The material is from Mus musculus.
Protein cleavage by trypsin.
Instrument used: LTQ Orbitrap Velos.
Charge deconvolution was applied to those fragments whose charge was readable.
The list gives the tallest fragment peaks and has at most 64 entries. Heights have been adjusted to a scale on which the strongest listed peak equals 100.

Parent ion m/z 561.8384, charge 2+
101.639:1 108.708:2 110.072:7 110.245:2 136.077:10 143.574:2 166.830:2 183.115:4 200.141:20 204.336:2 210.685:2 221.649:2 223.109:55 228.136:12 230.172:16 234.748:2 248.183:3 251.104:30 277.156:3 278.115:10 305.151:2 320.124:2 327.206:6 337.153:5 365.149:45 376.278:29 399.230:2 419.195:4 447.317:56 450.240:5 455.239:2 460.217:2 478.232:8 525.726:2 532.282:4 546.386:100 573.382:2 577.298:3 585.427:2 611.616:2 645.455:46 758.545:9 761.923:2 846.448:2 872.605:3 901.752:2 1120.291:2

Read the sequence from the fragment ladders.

Precursor m/z 561.8384, charge 2+, neutral mass 1121.662 Da.

The y-ion series, read from the C-terminus, with a start of 19.018 (water plus a proton):
y1 376.278: +357.260 = K(+229.16)
y2 447.317: +71.039 = A
y3 546.386: +99.069 = V
y4 645.455: +99.069 = V
y5 758.545: +113.090 = L/I
From the last y ion up to MH+: 364.12 = a gap that this step does not resolve

From a start of one proton (1.007), the b ions read from the N-terminal end:
b2 251.104: +250.097 = maybe S + Y; order not shown
b3 365.149: +114.045 = N
b4 478.232: +113.083 = L/I
b5 577.298: +99.066 = V
Remaining mass between the last b ion and MH+ - H2O: 527.36 = a gap that this step does not resolve

These steps get as far as <250.097>NLVVAK[+229.1629], leaving the gaps open. L is written for L/I.

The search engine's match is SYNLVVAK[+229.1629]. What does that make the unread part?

SY weighs 250.095, for the gap of 250.097.
Whole peptide: calculated 1121.665 Da, measured 1121.662.

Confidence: 0.99
Identified fragments: 136.077 immonium Y | 200.141 internal NL-CO | 223.109 a(2) | 228.136 internal NL | 230.172 whole tag | 251.104 b(2) | 278.115 internal YN | 327.206 internal NLV | 337.153 a(3) | 365.149 b(3) | 376.278 y(1) | 447.317 y(2) | 450.240 a(4) | 478.232 b(4) | 546.386 y(3) | 577.298 b(5) | 645.455 y(4) | 758.545 y(5)